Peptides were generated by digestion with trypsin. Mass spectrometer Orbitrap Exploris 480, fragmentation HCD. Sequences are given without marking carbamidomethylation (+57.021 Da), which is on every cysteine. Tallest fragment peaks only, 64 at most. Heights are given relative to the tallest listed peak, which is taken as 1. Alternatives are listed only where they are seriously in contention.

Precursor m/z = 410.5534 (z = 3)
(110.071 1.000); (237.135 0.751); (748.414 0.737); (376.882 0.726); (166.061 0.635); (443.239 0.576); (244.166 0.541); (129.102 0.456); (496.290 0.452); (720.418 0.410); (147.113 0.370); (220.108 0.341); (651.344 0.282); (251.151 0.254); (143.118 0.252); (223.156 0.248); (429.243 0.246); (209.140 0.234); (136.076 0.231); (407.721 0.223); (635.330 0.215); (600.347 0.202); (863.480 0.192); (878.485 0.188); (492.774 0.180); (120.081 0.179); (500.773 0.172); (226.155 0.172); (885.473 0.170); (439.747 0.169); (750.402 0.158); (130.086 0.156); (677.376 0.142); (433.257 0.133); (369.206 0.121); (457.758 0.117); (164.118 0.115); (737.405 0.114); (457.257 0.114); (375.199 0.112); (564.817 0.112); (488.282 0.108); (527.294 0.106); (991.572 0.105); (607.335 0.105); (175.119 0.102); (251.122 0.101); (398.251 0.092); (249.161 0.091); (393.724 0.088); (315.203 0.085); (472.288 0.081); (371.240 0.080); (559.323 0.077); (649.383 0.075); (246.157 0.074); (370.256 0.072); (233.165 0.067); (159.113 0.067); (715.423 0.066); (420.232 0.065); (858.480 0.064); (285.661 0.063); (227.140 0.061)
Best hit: MFLTHQTPVR [90%]
Modifications: none; Elemental formula: C55H88N16O14S; Matched intensity: 14%; Bonds covered: 5 of 9; Precursor neutral mass: 1228.638 Da; Residues whose order the peaks leave open: M1-T4, P8-V9
Interpreted peaks: 175.12 -> y1 | 371.24 -> y3 | 472.29 -> y4 | 600.35 -> y5 | 737.41 -> y6 | 369.21 -> y6++ | 251.12 -> a2 | 110.07 -> immonium H | 120.08 -> immonium F
Probably co-isolated: VHLYRPFAPK (3+, m/z 409.91): 147.11 -> y1 | 237.14 -> b2 | 244.17 -> y2 | 315.20 -> y3 | 559.32 -> y5 | 715.42 -> y6 | 878.49 -> y7 | 991.57 -> y8